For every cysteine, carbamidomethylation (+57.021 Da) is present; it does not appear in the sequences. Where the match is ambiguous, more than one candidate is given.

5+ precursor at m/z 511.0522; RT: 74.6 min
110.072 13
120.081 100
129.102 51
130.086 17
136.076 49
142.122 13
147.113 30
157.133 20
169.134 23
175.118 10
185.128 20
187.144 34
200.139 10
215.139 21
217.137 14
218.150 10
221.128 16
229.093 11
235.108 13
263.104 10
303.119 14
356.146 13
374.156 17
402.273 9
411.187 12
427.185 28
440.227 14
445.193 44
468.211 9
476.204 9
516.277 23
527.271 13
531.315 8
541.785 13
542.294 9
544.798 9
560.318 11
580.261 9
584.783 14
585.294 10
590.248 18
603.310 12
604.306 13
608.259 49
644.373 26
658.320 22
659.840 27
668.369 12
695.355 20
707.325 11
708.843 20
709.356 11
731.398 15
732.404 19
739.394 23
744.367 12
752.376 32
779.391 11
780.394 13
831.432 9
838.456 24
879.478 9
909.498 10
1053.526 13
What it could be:
  (fo)-HHAAYVNNLNATEEKYHEALAK 85%
Calculated mass: 2550.2251 Da
Precursor mass error: -0.2 ppm
Intensity explained: 45%
Cleavages seen: 17 of 21
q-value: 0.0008
From protein: Superoxide dismutase [Mn], mitochondrial (Sod2, P09671)
Protein positions: 54-75
Protein's organism: Mus musculus
Order not fixed by the main ion series: H1-H2, T12-E13, E14-K15, A19-L20
Peak labels:
110.072: H immonium
129.102: y(1)-H2O+
130.086: y(1)-NH3+
136.076: Y immonium
147.113: y(1)+
200.139: y(2)-H2O+
218.150: y(2)+
303.119: b(2)+
356.146: b(3)-H2O+
374.156: b(3)+
402.273: y(4)+
411.187: b(7)++
427.185: b(4)-H2O+
440.227: y(11)+++
445.193: b(4)+
468.211: b(8)++
531.315: y(5)+
544.798: y(9)++
580.261: a(5)+
590.248: b(5)-H2O+
608.259: b(5)+
659.840: y(11)++
668.369: y(6)+
695.355: y(12)++
707.325: b(6)+
752.376: y(13)++
831.432: y(7)+

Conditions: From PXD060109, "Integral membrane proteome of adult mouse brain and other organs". Biological source: Mus musculus. Sample details: genotype: wild type; material: forebrain; extract: integral membrane fraction (carbonate-extracted); time: adult. Enzyme used for proteolysis: trypsin.